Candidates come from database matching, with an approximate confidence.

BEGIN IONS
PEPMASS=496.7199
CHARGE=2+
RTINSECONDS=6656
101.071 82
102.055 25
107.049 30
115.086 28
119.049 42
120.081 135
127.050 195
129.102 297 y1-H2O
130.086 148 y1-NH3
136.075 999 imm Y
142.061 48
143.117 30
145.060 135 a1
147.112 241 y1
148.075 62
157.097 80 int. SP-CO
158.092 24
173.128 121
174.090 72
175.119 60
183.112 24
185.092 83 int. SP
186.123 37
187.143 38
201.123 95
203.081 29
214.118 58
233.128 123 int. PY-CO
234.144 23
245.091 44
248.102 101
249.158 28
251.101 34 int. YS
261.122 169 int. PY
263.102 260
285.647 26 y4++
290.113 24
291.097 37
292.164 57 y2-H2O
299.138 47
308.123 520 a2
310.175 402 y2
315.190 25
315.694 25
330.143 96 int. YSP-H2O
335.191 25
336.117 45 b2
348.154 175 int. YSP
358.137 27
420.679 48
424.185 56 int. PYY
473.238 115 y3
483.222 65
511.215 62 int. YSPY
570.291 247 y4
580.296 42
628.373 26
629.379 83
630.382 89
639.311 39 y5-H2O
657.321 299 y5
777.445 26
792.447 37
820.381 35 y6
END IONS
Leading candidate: (cam)-DYSPYYK
Probability: 85%
Alternatives: D(cam)YSPYYK, 5%
The peaks do not settle the modification site.
Chemical formula: C47H61N9O15; Error: -3.5 ppm; Explained intensity: 66%; Cleavages seen: 6 of 6; From protein: Keratin, type I cytoskeletal 13 (KRT13, P13646); Protein positions: 151-157; Protein's organism: Homo sapiens; Measured neutral mass: 991.425 Da

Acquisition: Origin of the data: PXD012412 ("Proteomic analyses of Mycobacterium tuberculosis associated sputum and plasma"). Species listed for the study: Mycobacterium tuberculosis and Homo sapiens. Sample conditions: extract: FASP tryptic digest. Cleavage enzyme: trypsin. Fragment spectra were generated by HCD and measured on Q Exactive.